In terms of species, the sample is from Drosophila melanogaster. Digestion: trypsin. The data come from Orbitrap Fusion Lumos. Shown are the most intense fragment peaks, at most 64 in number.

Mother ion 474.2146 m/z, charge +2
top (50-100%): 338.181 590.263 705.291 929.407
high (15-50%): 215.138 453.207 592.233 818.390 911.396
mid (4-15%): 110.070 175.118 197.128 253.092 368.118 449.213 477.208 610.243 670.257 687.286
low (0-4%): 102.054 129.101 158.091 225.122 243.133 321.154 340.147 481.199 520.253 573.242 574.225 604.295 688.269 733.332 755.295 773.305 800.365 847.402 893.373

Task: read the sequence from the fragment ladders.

For the precursor at m/z 474.2146 in charge state 2+, the neutral mass is 946.415 Da.

y ladder as read from the C-terminus, with water plus a proton (19.018) as the base:
y1 175.118: +156.100 = R
y2 338.181: +163.063 = Y
y3 453.207: +115.026 = D
y4 590.263: +137.056 = H
y5 705.291: +115.028 = D
Step from the final y ion to the whole peptide (MH+): 242.13 = a gap consistent with E + L/I, or K + N

b series, reading in from the N-terminus, initial value a proton (1.007):
b2 243.133: +242.126 = a gap consistent with E + L/I, or K + N
b? 610.243: +367.110 = a gap, left open
b? 773.305: +163.062 = Y
MH+ minus water minus the last b ion: 156.11 = R

Partial sequence: (242.126 Da)DHDYR.

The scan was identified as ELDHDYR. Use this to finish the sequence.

242.126 Da is EL, whose residues add up to 242.127.
Its calculated mass is 946.414 Da, and the precursor gives 946.415.

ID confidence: secure
Matched peaks: a1 102.054 | imm H 110.070 | y1-17 158.091 | y1 175.118 | a2 215.138 | b2-18 225.122 | b2 243.133 | internal-DH 253.092 | y2-17 321.154 | y2 338.181 | b3-18 340.147 | internal-DHD 368.118 | y3 453.207 | b4-18 477.208 | internal-LDHD 481.199 | y4-17 573.242 | y4 590.263 | b5-18 592.233 | b5 610.243 | y5-18 687.286 | y5-17 688.269 | y5 705.291 | b6-18 755.295 | b6 773.305 | y6-18 800.365